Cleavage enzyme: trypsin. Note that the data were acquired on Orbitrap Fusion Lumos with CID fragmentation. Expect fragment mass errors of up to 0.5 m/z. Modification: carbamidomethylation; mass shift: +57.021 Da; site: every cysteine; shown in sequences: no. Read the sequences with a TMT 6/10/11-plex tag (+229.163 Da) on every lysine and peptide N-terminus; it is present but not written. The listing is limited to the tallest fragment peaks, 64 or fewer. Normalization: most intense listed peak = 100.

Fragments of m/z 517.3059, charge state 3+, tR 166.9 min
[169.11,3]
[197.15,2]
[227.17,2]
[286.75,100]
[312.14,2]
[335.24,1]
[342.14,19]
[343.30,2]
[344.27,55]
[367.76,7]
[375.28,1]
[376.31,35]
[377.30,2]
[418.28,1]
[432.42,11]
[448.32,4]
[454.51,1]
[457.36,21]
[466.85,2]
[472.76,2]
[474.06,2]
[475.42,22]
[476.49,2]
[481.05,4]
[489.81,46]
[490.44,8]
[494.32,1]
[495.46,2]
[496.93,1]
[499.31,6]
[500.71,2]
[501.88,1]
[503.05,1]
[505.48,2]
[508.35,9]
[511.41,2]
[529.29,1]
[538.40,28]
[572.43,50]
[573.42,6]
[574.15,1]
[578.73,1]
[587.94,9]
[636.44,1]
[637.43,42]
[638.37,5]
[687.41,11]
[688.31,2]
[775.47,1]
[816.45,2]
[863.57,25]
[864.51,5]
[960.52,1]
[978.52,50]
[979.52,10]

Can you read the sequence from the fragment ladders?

Neutral mass 1548.896 Da (precursor m/z 517.3059, 3+).

y ladder, starting at 19.018 for water plus a proton, read from the C-terminus:
y1 376.31: +357.29 = K(+229.16)
y2 475.42: +99.11 = V
y3 572.43: +97.01 = P
y4 687.41: +114.98 = D
y5 816.45: +129.04 = E
Whole peptide (MH+) minus the last y ion: 733.45 = possibly F + K(+229.16), or K(+229.16) + M(+15.99), after taking off the terminal +229.16 (order not shown)

With a proton (1.007) as the starting point, the b ladder from the N-terminus reads:
b2 490.44: +489.43 = possibly E + M, or F + L/I, or L/I + M(+15.99), or P + Y, after taking off the terminal +229.16 (order not shown)
b3 637.43: +146.99 = F
b5 863.57: +226.14 = possibly E + P, or L/I + L/I (order not shown)
b6 978.52: +114.95 = D
MH+ less water exceeds the last b ion by 553.37, corresponding to residues left unassigned

Across the two ladders, b 637.43 to the complement of y 816.45: 97.03 = P

That gives (489.43 Da)FPEDPVK; these steps do not settle the rest.

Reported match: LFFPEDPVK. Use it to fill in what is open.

[TMT6plex]-LF accounts for the 489.43 gap (calc. 489.315).
The peptide's calculated mass is 1548.896 Da.

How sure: confident
Marked peaks: 286.75 y3++, 344.27 y4++, 367.76 b4++, 376.31 y1, 377.30 y1 M+1, 432.42 b5++, 448.32 y6-H2O++, 457.36 y6++ or y2-H2O, 475.42 y2, 476.49 y2 M+1, 489.81 b6++, 490.44 b2, 538.40 b7++, 572.43 y3, 573.42 y3 M+1, 587.94 b8++, 637.43 b3, 638.37 b3 M+1, 687.41 y4, 688.31 y4 M+1, 816.45 y5, 863.57 b5, 864.51 b5 M+1, 978.52 b6, 979.52 b6 M+1